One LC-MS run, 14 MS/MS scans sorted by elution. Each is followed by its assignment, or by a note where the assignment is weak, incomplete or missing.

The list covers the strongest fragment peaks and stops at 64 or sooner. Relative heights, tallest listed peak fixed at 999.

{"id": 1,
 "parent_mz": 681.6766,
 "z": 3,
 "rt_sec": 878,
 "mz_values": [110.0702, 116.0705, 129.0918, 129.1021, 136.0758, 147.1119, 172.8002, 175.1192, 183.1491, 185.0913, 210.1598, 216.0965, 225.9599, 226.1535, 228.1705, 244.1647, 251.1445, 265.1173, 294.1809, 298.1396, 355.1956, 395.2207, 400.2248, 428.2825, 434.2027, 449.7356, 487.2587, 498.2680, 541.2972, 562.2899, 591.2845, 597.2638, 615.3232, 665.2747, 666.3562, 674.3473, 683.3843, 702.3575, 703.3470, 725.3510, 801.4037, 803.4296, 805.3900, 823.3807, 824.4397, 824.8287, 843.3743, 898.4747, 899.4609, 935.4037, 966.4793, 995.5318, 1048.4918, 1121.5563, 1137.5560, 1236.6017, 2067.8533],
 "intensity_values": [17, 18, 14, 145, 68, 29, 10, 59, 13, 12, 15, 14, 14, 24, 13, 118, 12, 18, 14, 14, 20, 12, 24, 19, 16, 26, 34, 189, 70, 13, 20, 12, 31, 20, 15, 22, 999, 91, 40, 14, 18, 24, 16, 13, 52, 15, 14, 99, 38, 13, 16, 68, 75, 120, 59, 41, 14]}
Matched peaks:
m/z 175.1192: y1
m/z 400.2248: y3
m/z 487.2587: y4
m/z 615.3232: y5
m/z 702.3575: y6
m/z 898.4747: y8
m/z 449.7356: y8^2
m/z 995.5318: y9
m/z 498.2680: y9^2
m/z 1048.4918: b9
m/z 294.1809: internal PPV
m/z 136.0758: imm Y
Peptide: IKN(+0.98)GVEYQDPPVSQSPQR, probability 0.85 or IKNGVEYQ(+0.98)DPPVSQSPQR, probability 0.05

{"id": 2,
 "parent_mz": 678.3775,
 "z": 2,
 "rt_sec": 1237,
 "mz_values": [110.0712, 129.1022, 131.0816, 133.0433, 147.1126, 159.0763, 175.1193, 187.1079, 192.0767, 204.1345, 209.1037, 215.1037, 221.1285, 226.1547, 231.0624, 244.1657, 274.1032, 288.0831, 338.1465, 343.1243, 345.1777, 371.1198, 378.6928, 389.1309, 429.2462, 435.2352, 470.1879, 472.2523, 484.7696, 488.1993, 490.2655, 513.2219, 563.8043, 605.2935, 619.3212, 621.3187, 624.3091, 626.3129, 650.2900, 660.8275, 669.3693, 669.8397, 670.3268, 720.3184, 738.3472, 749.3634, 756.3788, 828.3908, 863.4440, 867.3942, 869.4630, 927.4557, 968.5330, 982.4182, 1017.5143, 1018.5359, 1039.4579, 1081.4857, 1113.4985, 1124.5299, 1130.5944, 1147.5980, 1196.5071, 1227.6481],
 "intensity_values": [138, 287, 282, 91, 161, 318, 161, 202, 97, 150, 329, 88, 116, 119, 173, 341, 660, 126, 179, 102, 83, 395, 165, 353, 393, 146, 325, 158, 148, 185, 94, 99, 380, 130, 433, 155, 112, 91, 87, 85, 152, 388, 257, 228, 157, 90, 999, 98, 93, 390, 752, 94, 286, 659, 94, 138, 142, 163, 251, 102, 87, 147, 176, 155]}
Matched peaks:
m/z 147.1126: y1
m/z 204.1345: y2
m/z 1017.5143: y9
m/z 1130.5944: y10
m/z 1227.6481: y11
m/z 226.1547: b2
m/z 129.1022: y1-18
m/z 187.1079: y2-17
m/z 669.3693: p-18^2
Peptide: KPIEEIVVEN(+0.98)GK, probability 0.40 or anything else, probability 0.60

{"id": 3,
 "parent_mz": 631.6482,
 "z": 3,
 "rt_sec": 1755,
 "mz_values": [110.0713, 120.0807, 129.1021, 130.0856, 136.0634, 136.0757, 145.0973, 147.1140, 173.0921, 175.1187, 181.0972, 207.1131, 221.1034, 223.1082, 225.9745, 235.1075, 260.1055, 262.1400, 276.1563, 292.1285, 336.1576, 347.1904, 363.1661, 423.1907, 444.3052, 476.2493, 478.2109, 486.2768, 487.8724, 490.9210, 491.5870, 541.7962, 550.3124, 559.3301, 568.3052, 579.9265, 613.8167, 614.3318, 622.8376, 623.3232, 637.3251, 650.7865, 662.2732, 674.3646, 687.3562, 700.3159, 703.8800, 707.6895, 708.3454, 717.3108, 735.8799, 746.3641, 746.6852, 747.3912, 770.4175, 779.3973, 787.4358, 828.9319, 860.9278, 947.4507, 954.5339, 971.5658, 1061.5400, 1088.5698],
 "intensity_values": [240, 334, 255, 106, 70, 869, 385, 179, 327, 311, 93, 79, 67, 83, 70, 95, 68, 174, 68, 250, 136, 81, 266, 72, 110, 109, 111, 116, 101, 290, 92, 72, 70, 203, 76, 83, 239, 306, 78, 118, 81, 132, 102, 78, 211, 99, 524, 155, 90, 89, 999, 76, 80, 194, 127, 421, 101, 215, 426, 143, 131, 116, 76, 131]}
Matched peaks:
m/z 175.1187: y1
m/z 541.7962: y9^2
m/z 613.8167: y11^2
m/z 687.3562: y12^2
m/z 735.8799: y13^2
m/z 779.3973: y14^2
m/z 860.9278: y15^2
m/z 173.0921: b2
m/z 336.1576: b3
m/z 423.1907: b4
m/z 703.8800: y13-64^2
m/z 828.9319: y15-64^2
m/z 145.0973: a2
m/z 207.1131: internal AY-28
m/z 235.1075: internal AY
m/z 292.1285: internal FGS
m/z 120.0807: imm F
m/z 136.0757: imm Y
Peptide: TAYSPFGSPARPPEM(+15.99)IR, probability 0.80 or anything else, probability 0.20

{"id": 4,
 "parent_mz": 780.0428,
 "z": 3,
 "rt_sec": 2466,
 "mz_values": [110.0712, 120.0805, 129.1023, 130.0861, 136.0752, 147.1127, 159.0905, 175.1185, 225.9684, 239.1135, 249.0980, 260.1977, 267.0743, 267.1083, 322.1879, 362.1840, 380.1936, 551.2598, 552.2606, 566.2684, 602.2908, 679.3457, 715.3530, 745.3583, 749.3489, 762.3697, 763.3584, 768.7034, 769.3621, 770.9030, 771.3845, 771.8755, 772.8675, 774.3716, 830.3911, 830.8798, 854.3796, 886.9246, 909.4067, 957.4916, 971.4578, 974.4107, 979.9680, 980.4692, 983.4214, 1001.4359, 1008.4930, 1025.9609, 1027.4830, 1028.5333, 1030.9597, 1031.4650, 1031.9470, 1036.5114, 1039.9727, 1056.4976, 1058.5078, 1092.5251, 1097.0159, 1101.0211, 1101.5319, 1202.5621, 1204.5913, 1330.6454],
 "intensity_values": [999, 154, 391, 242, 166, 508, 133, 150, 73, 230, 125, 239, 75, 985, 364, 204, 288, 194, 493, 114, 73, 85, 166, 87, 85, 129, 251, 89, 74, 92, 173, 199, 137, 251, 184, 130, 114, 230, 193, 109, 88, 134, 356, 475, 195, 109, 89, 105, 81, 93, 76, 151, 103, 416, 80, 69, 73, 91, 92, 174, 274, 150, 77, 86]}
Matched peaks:
m/z 147.1127: y1
m/z 260.1977: y2
m/z 1202.5621: y10
m/z 1330.6454: y11
m/z 715.3530: y12^2
m/z 772.8675: y13^2
m/z 830.3911: y14^2
m/z 886.9246: y15^2
m/z 979.9680: y16^2
m/z 1036.5114: y17^2
m/z 1101.0211: y18^2
m/z 267.1083: b2
m/z 380.1936: b3
m/z 566.2684: b4
m/z 679.3457: b5
m/z 909.4067: b7
m/z 1008.4930: b8
m/z 983.4214: b16^2
m/z 1039.9727: b17^2
m/z 129.1023: y1-18
m/z 130.0861: y1-17
m/z 971.4578: y16-17^2
m/z 1092.5251: y18-17^2
m/z 249.0980: b2-18
m/z 362.1840: b3-18
m/z 974.4107: b16-18^2
m/z 1030.9597: b17-18^2
m/z 1031.4650: b17-17^2
m/z 239.1135: a2
m/z 774.3716: p-17^3
m/z 110.0712: imm H
m/z 159.0905: imm W
m/z 980.4692: y16^2 isotope
m/z 1101.5319: y18^2 isotope
Peptide: HEIWLDDVQC(+57.02)TGH(+57.02)ETSILK, probability 0.55 or HEIWLDDVQC(+57.02)TGHE(+57.02)TSILK, probability 0.10 or anything else, probability 0.35
The fragments leave the site open.

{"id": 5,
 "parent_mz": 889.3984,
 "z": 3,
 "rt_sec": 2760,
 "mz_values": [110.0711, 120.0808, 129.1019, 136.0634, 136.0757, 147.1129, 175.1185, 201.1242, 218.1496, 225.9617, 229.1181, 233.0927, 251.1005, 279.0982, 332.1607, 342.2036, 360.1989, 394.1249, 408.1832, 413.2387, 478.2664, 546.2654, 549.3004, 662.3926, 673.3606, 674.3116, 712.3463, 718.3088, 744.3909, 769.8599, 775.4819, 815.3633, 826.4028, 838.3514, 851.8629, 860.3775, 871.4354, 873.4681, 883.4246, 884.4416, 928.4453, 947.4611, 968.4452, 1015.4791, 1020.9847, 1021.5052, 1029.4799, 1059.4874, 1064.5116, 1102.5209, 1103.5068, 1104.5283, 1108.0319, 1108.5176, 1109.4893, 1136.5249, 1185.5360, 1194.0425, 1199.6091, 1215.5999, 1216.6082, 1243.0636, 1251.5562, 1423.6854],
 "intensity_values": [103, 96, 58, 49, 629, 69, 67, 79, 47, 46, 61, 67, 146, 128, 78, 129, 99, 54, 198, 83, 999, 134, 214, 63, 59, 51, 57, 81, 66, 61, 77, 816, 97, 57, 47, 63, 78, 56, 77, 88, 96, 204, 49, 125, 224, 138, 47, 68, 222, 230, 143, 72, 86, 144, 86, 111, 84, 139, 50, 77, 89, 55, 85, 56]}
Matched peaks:
m/z 175.1185: y1
m/z 360.1989: y3
m/z 546.2654: y5
m/z 718.3088: y7
m/z 815.3633: y8
m/z 408.1832: y8^2
m/z 928.4453: y9
m/z 1015.4791: y10
m/z 1102.5209: y11
m/z 1215.5999: y12
m/z 1423.6854: y14
m/z 712.3463: y14^2
m/z 769.8599: y15^2
m/z 826.4028: y16^2
m/z 947.4611: y18^2
m/z 1020.9847: y19^2
m/z 1064.5116: y20^2
m/z 1108.0319: y21^2
m/z 1136.5249: y22^2
m/z 1194.0425: y23^2
m/z 1251.5562: y24^2
m/z 279.0982: b2
m/z 394.1249: b3
m/z 1185.5360: y23-17^2
m/z 1243.0636: y24-17^2
m/z 860.3775: b16-18^2
m/z 251.1005: a2
m/z 201.1242: internal LS
m/z 229.1181: internal LD
m/z 110.0711: imm H
m/z 120.0808: imm F
m/z 136.0757: imm Y
m/z 1216.6082: y12 isotope
Peptide: YDDGSSFNQLDAHLSSLPGDADANR with an M+1 precursor, probability 0.99

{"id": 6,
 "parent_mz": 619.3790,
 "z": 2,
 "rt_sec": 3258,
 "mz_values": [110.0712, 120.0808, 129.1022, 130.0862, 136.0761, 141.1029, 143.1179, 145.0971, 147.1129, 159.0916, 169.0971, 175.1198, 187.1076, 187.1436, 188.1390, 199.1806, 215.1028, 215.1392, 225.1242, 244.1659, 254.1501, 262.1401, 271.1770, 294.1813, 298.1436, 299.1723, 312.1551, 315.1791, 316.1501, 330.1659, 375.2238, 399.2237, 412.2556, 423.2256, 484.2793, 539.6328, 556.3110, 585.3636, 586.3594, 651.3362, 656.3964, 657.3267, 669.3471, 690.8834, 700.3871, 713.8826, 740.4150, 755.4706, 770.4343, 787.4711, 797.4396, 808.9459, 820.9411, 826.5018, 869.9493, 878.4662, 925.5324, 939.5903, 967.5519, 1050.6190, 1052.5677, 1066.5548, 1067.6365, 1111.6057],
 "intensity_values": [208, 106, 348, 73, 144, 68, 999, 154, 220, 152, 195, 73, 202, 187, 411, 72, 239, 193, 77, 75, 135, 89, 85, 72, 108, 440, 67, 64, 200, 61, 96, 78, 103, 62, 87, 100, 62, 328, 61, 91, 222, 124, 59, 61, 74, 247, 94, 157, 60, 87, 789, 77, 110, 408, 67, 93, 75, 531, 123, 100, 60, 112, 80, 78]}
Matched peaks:
m/z 147.1129: y1
m/z 375.2238: y3
m/z 585.3636: y5
m/z 656.3964: y6
m/z 755.4706: y7
m/z 826.5018: y8
m/z 939.5903: y9
m/z 1067.6365: y10
m/z 299.1723: b2
m/z 412.2556: b3
m/z 129.1022: y1-18
m/z 130.0862: y1-17
m/z 1050.6190: y10-17
m/z 143.1179: a1
m/z 271.1770: a2
Peptide: (+57.02)-LQLAVAPLVEK, probability 0.85 or anything else, probability 0.15

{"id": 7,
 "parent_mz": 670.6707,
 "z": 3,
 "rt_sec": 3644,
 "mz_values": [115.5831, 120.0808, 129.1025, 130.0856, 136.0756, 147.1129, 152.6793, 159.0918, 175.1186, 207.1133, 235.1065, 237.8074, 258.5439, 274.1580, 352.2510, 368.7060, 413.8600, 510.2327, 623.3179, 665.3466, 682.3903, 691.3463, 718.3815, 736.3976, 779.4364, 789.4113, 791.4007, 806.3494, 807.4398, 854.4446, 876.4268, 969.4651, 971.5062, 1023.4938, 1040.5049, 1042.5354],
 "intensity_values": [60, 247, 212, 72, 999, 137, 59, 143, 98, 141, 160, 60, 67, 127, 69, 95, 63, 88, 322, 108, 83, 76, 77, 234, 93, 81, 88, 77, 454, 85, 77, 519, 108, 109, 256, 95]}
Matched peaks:
m/z 147.1129: y1
m/z 682.3903: y5
m/z 854.4446: y7
m/z 969.4651: y8
m/z 1040.5049: y9
m/z 510.2327: b5
m/z 623.3179: b6
m/z 736.3976: b7
m/z 368.7060: b7^2
m/z 807.4398: b8
m/z 129.1025: y1-18
m/z 130.0856: y1-17
m/z 1023.4938: y9-17
m/z 718.3815: b7-18
m/z 207.1133: internal AY-28
m/z 235.1065: internal AY
m/z 120.0808: imm F
m/z 136.0756: imm Y
Peptide: EHTAALLAYAN(+0.98)GDFQFIK, probability 0.85 or anything else, probability 0.15

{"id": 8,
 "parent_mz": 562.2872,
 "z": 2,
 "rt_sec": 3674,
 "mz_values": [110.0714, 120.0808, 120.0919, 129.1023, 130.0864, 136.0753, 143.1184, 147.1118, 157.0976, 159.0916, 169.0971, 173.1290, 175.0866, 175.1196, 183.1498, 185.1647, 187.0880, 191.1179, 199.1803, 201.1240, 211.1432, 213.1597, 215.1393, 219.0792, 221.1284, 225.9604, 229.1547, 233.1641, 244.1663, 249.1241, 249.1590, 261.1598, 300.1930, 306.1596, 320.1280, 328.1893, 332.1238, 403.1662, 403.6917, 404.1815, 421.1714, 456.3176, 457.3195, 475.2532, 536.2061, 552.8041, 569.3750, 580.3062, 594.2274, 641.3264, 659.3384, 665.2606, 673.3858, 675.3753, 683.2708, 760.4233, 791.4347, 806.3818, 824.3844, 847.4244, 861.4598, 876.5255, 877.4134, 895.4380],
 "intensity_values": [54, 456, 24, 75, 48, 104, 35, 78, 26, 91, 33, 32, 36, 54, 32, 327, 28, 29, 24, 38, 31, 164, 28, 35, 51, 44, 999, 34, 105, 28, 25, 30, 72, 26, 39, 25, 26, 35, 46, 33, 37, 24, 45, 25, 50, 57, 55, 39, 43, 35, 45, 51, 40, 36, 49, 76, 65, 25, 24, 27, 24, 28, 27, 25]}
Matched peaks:
m/z 229.1547: y2
m/z 300.1930: y3
m/z 213.1597: b2
m/z 475.2532: b4
m/z 824.3844: b7
m/z 895.4380: b8
m/z 211.1432: y2-18
m/z 847.4244: y8-64
m/z 659.3384: b6-18
m/z 806.3818: b7-18
m/z 877.4134: b8-18
m/z 185.1647: a2
m/z 169.0971: internal AP
m/z 219.0792: internal M(+15.99)A
m/z 233.1641: internal LF-28
m/z 261.1598: internal LF
m/z 320.1280: internal TM(+15.99)A
m/z 120.0808: imm F
Peptide: VLFDTTM(+15.99)APL, probability 0.45 or anything else, probability 0.55

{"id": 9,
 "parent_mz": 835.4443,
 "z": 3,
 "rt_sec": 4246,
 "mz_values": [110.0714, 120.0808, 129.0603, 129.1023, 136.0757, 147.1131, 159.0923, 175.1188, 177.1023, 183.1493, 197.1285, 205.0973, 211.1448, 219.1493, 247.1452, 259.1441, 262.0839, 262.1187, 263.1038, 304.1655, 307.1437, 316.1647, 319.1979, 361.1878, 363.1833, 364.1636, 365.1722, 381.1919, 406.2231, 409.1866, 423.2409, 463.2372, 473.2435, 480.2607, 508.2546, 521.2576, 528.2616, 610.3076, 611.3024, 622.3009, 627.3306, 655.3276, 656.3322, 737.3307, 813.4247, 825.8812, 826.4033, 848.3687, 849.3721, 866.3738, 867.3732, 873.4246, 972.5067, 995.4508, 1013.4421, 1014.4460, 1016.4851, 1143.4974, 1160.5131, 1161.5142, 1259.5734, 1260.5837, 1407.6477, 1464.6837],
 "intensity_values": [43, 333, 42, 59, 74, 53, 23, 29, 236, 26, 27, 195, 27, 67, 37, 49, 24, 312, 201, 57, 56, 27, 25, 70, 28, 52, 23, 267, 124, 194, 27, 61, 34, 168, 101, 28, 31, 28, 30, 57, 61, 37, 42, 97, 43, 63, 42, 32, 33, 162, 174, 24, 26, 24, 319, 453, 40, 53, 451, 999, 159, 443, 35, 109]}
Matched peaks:
m/z 263.1038: y2
m/z 473.2435: y4
m/z 873.4246: b7
m/z 813.4247: b15^2
m/z 110.0714: imm H
m/z 136.0757: imm Y
Peptide: KYTHEVDVGQVGVNVPIPVPLP(+15.99)M, probability 0.20 or ERPPRGHVLQAHRPSSAHTGSAR, probability 0.15 or KYTHEVDVGQVGVNVPIPVPLPM(+15.99), probability 0.05 or anything else, probability 0.60

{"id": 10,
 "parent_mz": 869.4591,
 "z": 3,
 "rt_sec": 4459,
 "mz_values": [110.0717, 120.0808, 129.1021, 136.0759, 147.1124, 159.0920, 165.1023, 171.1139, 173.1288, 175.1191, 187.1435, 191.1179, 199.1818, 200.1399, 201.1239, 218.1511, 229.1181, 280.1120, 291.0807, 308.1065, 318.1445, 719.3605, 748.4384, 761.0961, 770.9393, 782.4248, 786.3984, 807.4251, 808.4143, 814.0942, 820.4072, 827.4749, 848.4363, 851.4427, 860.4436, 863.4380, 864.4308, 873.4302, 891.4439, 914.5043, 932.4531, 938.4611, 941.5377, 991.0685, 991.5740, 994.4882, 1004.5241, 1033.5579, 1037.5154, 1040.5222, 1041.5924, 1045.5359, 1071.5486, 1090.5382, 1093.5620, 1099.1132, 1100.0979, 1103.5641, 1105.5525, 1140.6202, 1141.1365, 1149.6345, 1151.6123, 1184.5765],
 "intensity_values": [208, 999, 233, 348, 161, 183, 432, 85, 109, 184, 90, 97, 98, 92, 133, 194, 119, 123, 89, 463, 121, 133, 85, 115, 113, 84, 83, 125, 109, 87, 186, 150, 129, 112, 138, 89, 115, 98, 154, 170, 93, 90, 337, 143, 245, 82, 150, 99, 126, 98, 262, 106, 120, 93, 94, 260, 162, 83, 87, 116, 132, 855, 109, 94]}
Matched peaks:
m/z 147.1124: y1
m/z 218.1511: y2
m/z 719.3605: y7
m/z 820.4072: y8
m/z 891.4439: y9
m/z 1004.5241: y10
m/z 770.9393: y15^2
m/z 827.4749: y16^2
m/z 941.5377: y18^2
m/z 991.0685: y19^2
m/z 1041.5924: y20^2
m/z 1099.1132: y21^2
m/z 1149.6345: y22^2
m/z 308.1065: b2
m/z 129.1021: y1-18
m/z 200.1399: y2-18
m/z 201.1239: y2-17
m/z 873.4302: y9-18
m/z 1140.6202: y22-18^2
m/z 1141.1365: y22-17^2
m/z 280.1120: a2
m/z 863.4380: p-17^3
m/z 229.1181: internal VE
m/z 120.0808: imm F
m/z 991.5740: y19^2 isotope
Peptide: FC(+57.02)TDTVEVIRPALVLATGDLTDAK with an M+1 precursor, probability 0.99

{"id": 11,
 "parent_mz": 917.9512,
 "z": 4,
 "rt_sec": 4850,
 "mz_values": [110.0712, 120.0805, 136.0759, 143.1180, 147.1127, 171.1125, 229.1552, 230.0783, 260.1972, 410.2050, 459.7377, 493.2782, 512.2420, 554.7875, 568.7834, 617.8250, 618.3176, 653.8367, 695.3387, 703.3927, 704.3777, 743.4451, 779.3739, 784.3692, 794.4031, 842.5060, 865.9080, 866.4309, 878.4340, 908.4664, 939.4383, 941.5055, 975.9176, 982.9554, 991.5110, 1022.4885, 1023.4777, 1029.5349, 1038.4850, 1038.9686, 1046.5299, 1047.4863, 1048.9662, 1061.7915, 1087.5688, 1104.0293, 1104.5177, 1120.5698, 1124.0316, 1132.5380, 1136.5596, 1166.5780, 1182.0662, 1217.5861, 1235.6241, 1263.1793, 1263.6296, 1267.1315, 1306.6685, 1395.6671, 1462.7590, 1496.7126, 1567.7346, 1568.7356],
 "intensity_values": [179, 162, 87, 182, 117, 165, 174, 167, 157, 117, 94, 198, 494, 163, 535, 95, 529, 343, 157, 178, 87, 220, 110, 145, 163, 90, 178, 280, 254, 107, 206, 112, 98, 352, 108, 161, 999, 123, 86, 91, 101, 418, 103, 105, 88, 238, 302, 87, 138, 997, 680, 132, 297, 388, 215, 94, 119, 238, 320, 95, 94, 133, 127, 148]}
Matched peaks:
m/z 147.1127: y1
m/z 260.1972: y2
m/z 703.3927: y6
m/z 1029.5349: y8
m/z 1166.5780: y9
m/z 1395.6671: y11
m/z 1496.7126: y12
m/z 1567.7346: y13
m/z 784.3692: y13^2
m/z 865.9080: y14^2
m/z 939.4383: y15^2
m/z 982.9554: y16^2
m/z 1047.4863: y17^2
m/z 1104.0293: y18^2
m/z 1132.5380: y19^2
m/z 1182.0662: y20^2
m/z 1217.5861: y21^2
m/z 1267.1315: y22^2
m/z 493.2782: b4
m/z 695.3387: b6
m/z 794.4031: b7
m/z 1023.4777: b9
m/z 512.2420: b9^2
m/z 1136.5596: b10
m/z 568.7834: b10^2
m/z 1235.6241: b11
m/z 618.3176: b11^2
m/z 1306.6685: b12
m/z 653.8367: b12^2
m/z 1462.7590: b14
m/z 1038.4850: y17-18^2
m/z 1038.9686: y17-17^2
m/z 1124.0316: y19-17^2
m/z 143.1180: internal VA-28
m/z 171.1125: internal VA
m/z 230.0783: internal ND
m/z 110.0712: imm H
m/z 120.0805: imm F
m/z 136.0759: imm Y
m/z 1568.7356: y13 isotope
Peptide: HELLN(+0.98)SVNDIVAVGIESFYATNDHYYSNEILK, probability 0.95

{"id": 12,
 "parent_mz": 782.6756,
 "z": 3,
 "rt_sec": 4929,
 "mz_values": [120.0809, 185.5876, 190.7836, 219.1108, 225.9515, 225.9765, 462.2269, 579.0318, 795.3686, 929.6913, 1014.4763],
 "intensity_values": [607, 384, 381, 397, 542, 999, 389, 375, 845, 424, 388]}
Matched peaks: none
Peptide: unidentified

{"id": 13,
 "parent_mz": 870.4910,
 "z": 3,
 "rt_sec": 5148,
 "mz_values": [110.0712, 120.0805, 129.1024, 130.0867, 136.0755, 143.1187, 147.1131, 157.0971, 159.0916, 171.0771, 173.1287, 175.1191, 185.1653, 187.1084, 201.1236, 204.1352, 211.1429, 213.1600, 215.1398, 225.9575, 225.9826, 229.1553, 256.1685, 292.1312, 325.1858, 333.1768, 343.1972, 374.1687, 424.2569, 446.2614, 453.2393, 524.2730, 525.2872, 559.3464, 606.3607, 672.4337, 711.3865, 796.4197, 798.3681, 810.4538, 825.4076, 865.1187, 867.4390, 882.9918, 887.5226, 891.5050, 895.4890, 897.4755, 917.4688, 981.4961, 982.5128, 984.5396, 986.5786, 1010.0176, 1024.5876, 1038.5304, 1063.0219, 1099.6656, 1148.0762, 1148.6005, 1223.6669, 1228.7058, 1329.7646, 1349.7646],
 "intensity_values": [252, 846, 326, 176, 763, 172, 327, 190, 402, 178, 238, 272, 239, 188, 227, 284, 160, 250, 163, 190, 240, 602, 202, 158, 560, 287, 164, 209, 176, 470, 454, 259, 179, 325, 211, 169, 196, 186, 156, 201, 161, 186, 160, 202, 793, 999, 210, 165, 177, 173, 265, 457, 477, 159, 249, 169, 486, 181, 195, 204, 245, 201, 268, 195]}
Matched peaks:
m/z 147.1131: y1
m/z 333.1768: y2
m/z 446.2614: y3
m/z 559.3464: y4
m/z 672.4337: y5
m/z 887.5226: y7
m/z 986.5786: y8
m/z 1099.6656: y9
m/z 1228.7058: y10
m/z 1329.7646: y11
m/z 891.5050: y16^2
m/z 984.5396: y17^2
m/z 157.0971: b2
m/z 256.1685: b3
m/z 343.1972: b4
m/z 130.0867: y1-17
m/z 882.9918: y16-17^2
m/z 325.1858: b4-18
m/z 424.2569: b5-18
m/z 810.4538: b8-18
m/z 129.1024: a2
m/z 173.1287: internal SL-28
m/z 185.1653: internal LV-28
m/z 187.1084: internal VS
m/z 201.1236: internal SL
m/z 213.1600: internal LV
m/z 159.0916: imm W
Peptide: GVVSVSLWPGAVQTELVSQLILE(+57.02)K, probability 0.70 or anything else, probability 0.30

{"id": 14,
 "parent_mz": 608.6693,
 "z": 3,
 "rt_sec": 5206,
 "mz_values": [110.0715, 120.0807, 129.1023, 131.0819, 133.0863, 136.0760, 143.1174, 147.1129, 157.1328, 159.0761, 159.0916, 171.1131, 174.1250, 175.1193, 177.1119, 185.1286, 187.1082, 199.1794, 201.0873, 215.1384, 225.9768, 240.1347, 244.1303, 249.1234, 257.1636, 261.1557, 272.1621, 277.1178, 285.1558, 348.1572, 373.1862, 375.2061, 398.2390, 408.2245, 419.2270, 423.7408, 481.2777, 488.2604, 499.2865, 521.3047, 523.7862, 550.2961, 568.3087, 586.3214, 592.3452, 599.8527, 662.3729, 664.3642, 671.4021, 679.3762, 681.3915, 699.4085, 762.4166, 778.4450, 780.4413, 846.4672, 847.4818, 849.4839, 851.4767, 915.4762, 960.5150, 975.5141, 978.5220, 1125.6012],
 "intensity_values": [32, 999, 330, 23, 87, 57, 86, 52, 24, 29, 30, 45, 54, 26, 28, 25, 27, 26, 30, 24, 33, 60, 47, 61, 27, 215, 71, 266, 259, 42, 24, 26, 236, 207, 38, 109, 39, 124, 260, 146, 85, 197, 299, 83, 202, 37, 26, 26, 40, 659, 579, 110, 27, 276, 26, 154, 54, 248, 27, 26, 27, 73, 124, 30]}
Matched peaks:
m/z 147.1129: y1
m/z 261.1557: y2
m/z 131.0819: y2^2
m/z 408.2245: y3
m/z 521.3047: y4
m/z 592.3452: y5
m/z 679.3762: y6
m/z 778.4450: y7
m/z 849.4839: y8
m/z 978.5220: y9
m/z 1125.6012: y10
m/z 285.1558: b2
m/z 398.2390: b3
m/z 499.2865: b4
m/z 586.3214: b5
m/z 699.4085: b6
m/z 846.4672: b7
m/z 975.5141: b8
m/z 244.1303: y2-17
m/z 960.5150: y9-18
m/z 481.2777: b4-18
m/z 568.3087: b5-18
m/z 681.3915: b6-18
m/z 129.1023: a1
m/z 257.1636: a2
m/z 143.1174: internal AV-28
m/z 157.1328: internal AL-28
m/z 159.0761: internal SA
m/z 171.1131: internal AV
m/z 185.1286: internal AL
m/z 187.1082: internal VS
m/z 201.0873: internal EA
m/z 215.1384: internal LT
m/z 249.1234: internal FE-28
m/z 272.1621: internal SAL
m/z 277.1178: internal FE
m/z 348.1572: internal FEA
m/z 419.2270: internal SALF
m/z 120.0807: imm F
Peptide: (+57.02)-VQLTSIFEAVSALFNK, probability 0.75 or anything else, probability 0.25

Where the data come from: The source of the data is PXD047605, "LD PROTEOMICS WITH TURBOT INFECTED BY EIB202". The specimen is from Scophthalmus maximus. Enzymatic digestion was performed using trypsin. Acquisition: HCD on Q Exactive HF.